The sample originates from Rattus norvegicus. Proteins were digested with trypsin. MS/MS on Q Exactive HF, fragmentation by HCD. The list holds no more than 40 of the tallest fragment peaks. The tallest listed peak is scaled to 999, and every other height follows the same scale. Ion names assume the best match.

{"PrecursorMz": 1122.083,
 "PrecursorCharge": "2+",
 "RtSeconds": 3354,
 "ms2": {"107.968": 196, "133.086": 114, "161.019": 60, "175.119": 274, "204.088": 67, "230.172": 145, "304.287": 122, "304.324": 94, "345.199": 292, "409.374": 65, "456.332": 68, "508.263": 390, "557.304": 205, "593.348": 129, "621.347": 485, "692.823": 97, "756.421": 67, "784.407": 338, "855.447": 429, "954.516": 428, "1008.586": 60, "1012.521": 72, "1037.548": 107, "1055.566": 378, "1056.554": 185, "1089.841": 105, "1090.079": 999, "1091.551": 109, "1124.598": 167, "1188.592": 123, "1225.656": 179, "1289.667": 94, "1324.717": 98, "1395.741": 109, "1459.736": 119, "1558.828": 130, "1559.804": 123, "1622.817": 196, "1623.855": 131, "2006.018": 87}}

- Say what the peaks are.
  y1+	175.119
y9+	1091.551
y10+	1188.592
y13+	1459.736
y14+	1622.817
b1+	345.199
b2+	508.263
b3+	621.347
b4+	784.407
b5+	855.447
b6+	954.516
b7+	1055.566
y5-CH4SO+	557.304
y10-CH4SO+	1124.598
y12-CH4SO+	1324.717
b7-H2O+	1037.548
a3+	593.348
a4+	756.421
prec-CH4SO++	1090.079
cleaved tag	230.172

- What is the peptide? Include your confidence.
  - [+229.1629]-DYIYAVTPLLEDALM[+15.9949]DR (confidence 0.99)

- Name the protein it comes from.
  Splicing factor 3B subunit 1 (Sf3b1, G3V7T6), residues 1164 to 1180.

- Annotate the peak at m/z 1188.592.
  Identity of m/z 1188.592: y10+ - the last 10 residues (PLLEDALMDR), charge 1+.

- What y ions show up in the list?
  y1, y9, y10, y13 and y14.

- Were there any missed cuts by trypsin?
  Zero missed sites.